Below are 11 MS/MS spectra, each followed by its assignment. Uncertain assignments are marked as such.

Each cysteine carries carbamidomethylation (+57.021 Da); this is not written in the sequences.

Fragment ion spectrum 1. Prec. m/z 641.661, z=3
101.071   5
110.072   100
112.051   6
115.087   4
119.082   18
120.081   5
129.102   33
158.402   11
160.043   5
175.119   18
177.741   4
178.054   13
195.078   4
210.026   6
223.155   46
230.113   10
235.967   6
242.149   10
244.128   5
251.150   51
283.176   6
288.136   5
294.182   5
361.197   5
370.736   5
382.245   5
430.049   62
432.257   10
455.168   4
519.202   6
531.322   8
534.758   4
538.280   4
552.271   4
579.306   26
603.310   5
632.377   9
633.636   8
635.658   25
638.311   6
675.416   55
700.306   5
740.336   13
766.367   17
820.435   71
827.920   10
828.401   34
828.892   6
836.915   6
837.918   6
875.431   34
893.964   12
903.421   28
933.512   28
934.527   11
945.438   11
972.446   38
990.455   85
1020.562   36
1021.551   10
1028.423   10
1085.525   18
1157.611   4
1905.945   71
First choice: HLQQMQHSLGMTVGTVR, 0.99
Marked peaks:
101.071	imm(Q)
110.072	imm(H)
175.119	y1
223.155	a2
242.149	internal-LQ
251.150	b2
361.197	b3-H2O
432.257	y4
531.322	y5
552.271	b9++
579.306	y11++
632.377	y6
635.658	parent-H2O+++
638.311	b5
766.367	b6
820.435	y8
827.920	y15-H2O++
828.401	y15-NH3++
836.915	y15++
875.431	a7
903.421	b7
933.512	y9
972.446	b8-H2O
990.455	b8
1020.562	y10
1085.525	b9-H2O
1157.611	y11

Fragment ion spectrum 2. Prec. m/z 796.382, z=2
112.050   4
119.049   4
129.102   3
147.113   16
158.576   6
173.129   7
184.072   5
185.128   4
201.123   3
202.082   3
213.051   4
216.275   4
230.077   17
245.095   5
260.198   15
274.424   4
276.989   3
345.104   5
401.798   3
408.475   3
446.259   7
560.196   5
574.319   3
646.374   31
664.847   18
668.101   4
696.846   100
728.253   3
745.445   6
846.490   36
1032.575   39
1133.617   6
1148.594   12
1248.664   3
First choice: NDDNTWTVTVADLK, 0.99
Marked peaks:
129.102	y1-H2O
147.113	y1
173.129	internal-TV-CO
201.123	internal-TV
202.082	a2
213.051	b2-NH3
230.077	b2
260.198	y2
345.104	b3
446.259	y4
560.196	b5
646.374	y6
728.253	b6-H2O
745.445	y7
846.490	y8
1032.575	y9
1133.617	y10

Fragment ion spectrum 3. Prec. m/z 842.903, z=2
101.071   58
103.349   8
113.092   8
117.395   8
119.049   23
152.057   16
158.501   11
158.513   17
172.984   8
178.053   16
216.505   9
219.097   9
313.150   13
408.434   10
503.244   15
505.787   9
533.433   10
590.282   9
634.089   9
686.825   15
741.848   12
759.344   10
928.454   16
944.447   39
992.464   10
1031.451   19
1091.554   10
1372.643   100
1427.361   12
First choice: SPQPLMSPAWSPDGSK, 0.90
Marked peaks:
101.071	imm(Q)
313.150	b3
503.244	y5
590.282	y6
686.825	y13++
741.848	y14-H2O++
759.344	y7-NH3
944.447	y9
1372.643	y13

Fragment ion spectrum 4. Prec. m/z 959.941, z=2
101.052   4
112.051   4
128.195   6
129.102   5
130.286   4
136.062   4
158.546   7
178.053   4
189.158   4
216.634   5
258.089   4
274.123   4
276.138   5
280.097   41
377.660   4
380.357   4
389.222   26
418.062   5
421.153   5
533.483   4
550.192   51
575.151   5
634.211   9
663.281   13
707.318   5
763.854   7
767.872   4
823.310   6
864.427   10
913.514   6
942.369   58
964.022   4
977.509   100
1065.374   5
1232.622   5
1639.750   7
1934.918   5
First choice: M(ox)KLPGSAYIPCYEICT, 0.90
Marked peaks:
258.089	internal-PC
274.123	internal-IC
276.138	b2
280.097	y2
389.222	b3
421.153	internal-PCY
663.281	internal-PCYEI
763.854	b13++
823.310	internal-PCYEIC
864.427	b8
913.514	b9-CH4SO
942.369	y7
977.509	b9

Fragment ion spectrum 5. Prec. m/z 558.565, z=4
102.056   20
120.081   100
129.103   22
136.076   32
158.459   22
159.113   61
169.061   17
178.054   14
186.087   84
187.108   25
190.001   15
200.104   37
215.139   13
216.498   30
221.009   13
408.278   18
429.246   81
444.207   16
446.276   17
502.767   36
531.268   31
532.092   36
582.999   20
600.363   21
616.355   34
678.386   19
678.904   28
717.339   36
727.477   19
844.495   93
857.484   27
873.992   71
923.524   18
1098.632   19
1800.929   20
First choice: AQSVVDYLISKGIPADKISAR, 0.90
Marked peaks:
136.076	imm(Y)
200.104	b2
429.246	y8++
446.276	y4
582.999	y16+++
857.484	y8
873.992	y16++
923.524	y17++

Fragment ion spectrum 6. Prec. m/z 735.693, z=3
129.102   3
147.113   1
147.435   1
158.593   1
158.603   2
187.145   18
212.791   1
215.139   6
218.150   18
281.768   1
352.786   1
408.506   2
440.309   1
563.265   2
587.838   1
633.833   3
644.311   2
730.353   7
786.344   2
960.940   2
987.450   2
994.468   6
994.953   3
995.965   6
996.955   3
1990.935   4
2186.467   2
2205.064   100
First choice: TIADKQADTNQEQAKTEDAK, 0.60 / anything else, 0.40
Marked peaks:
129.102	y1-H2O
147.113	y1
187.145	a2
215.139	b2
218.150	y2
563.265	y5
987.450	y18-NH3++
994.468	b18++
995.965	y18++
1990.935	y18
2205.064	parent

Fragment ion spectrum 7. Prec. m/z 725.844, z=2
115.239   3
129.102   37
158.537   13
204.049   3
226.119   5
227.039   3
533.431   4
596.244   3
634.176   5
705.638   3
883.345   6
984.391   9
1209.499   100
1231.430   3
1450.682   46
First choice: LKPQTPEEEQHD, 0.90
Marked peaks:
226.119	internal-PQ
596.244	y10-H2O++
883.345	y7
984.391	y8
1209.499	y10
1450.682	parent

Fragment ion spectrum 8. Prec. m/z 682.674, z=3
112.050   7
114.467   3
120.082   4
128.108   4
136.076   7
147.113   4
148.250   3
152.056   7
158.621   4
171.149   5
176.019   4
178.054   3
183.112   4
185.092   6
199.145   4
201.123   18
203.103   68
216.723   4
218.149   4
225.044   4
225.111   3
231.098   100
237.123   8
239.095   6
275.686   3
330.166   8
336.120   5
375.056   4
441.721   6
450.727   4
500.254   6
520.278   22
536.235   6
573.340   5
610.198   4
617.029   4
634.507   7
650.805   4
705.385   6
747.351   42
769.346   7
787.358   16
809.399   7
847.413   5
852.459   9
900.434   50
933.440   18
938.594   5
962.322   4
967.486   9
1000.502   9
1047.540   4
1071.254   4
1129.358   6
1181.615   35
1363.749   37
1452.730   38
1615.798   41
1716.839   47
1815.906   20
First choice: TEVTYGDVTLDFGKPFEK, 0.99
Marked peaks:
120.082	imm(F)
136.076	imm(Y)
147.113	y1
183.112	internal-VT-H2O
201.123	internal-VT
203.103	a2
231.098	b2
330.166	b3
336.120	internal-YGD
520.278	y4
705.385	y6
852.459	y7
967.486	y8
1181.615	y10
1452.730	y13
1615.798	y14
1716.839	y15
1815.906	y16

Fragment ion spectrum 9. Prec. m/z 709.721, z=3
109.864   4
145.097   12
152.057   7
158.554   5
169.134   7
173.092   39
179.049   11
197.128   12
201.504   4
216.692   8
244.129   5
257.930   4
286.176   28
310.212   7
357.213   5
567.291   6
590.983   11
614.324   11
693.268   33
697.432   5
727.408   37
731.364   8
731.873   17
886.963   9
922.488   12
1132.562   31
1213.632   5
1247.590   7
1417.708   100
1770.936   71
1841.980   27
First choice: TAIAPVITIDGPSGAGKGTLCK, 0.90
Marked peaks:
145.097	a2
169.134	internal-PV-CO
173.092	b2
197.128	internal-PV
286.176	b3
310.212	internal-PVI
357.213	b4
731.364	y15++
1132.562	y12
1247.590	y13
1770.936	y18
1841.980	y19

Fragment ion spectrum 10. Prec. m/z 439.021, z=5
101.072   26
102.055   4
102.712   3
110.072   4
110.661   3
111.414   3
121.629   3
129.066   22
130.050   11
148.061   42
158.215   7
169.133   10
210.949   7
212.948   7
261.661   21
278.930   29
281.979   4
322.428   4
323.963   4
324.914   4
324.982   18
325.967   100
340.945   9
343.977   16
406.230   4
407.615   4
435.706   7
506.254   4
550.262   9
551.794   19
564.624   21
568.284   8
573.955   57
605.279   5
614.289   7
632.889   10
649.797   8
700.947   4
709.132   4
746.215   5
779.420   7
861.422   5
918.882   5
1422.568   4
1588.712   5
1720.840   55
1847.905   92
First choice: GAAGGHTATHHASAAPARPQPVE, 0.90
Marked peaks:
101.072	a2
102.055	imm(E)
110.072	imm(H)
129.066	b2
130.050	y1-H2O
148.061	y1
573.955	b19+++
605.279	b8-H2O
614.289	b14++
649.797	b15++
1847.905	b20

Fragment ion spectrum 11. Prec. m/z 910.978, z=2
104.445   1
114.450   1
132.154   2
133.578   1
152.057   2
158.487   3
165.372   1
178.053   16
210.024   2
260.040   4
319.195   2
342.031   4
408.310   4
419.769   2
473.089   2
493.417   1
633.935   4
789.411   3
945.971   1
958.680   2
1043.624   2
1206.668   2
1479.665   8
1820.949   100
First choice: GSVENGAYKAQGVQLTAK, 0.60 / anything else, 0.40
Marked peaks:
319.195	y3
789.411	y15++
1043.624	y10
1206.668	y11
1820.949	parent

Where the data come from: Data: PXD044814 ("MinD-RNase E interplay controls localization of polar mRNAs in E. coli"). Derived from Escherichia coli. Minicells purified and lysed; anti-GFP pull-down of MS2-GFP-bound mRNA-protein complexes; on-bead trypsin digestion, C18 stage tips; nano-UPLC (Easy-nLC1000) 240-min gradient on Q Exactive Plus, HCD; MaxQuant/Perseus analysis. Digestion of the proteins employed trypsin. Analysis was carried out on Q Exactive Plus. Multiply charged fragments may be listed at their singly charged m/z, since the data were charge-deconvoluted.